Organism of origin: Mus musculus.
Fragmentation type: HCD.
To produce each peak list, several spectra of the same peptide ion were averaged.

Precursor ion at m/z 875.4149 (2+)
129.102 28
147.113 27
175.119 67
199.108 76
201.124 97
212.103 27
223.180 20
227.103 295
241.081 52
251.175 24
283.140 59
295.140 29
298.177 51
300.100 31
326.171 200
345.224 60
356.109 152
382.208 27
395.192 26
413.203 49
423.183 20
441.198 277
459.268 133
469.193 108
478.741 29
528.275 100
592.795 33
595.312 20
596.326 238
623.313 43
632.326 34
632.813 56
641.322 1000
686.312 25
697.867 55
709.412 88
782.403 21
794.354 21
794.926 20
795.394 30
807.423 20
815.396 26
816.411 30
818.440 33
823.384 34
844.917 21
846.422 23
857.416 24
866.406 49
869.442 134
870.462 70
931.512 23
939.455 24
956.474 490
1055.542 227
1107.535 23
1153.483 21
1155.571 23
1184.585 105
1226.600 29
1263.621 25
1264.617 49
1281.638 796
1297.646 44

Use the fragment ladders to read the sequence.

Precursor m/z 875.4149 at 2+ works out to 1748.815 Da neutral mass.

y ladder as read from the C-terminus, with water plus a proton (19.018) as the base:
y1 175.119: +156.101 = R
y3 345.224: +170.105 = tentatively A + V, or G + L/I, order unknown
y4 459.268: +114.044 = N
y5 596.326: +137.058 = H
y6 709.412: +113.086 = L/I
y? 869.442: +160.030 = tentatively C + G, order unknown
y? 956.474: +87.032 = S
y? 1055.542: +99.068 = V
y? 1184.585: +129.043 = E
y? 1281.638: +97.053 = P
Mass difference, last y ion to MH+: 468.18 = an open gap

b ladder as read from the N-terminus, with a proton (1.007) as the base:
b2 241.081: +240.074 = tentatively C + H, order unknown
b3 356.109: +115.028 = D
b4 469.193: +113.084 = L/I
b? 794.354: +325.161 = an open gap

Putting the steps together: (240.074 Da)DLPEVS(160.030 Da)LHN(170.105 Da)R. This is not a full sequence. L stands for leucine or isoleucine, which have the same mass.

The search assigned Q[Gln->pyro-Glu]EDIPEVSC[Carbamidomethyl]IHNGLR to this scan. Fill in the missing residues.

Gap 240.074 -> Q[Gln->pyro-Glu]E (240.075)
Gap 160.030 -> C[Carbamidomethyl] (160.031)
Gap 170.105 -> GL (170.106)
Total: 1748.815 Da calculated, 1748.815 Da from the precursor.

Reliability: secure, 99%
Assignments:
y11^2: 641.322
y11: 1281.638
y8: 956.474
PE internal: 227.103
a4: 441.198
y5: 596.326
y9: 1055.542
DIP internal: 326.171
b3: 356.109
y7: 869.442
y4: 459.268
b4: 469.193
y10: 1184.585
y9^2: 528.275
y6: 709.412
PE-CO internal: 199.108
y1: 175.119
y3: 345.224
y11-NH3^2: 632.813
y12^2: 697.867
b2: 241.081
PEVS internal: 413.203
prec-H2O^2: 866.406
y11-NH3: 1264.617
y10^2: 592.795
y8^2: 478.741
PEVSC[Carbamidomethyl]I internal: 686.312
y11-H2O: 1263.621
y8-NH3: 939.455
b7: 794.354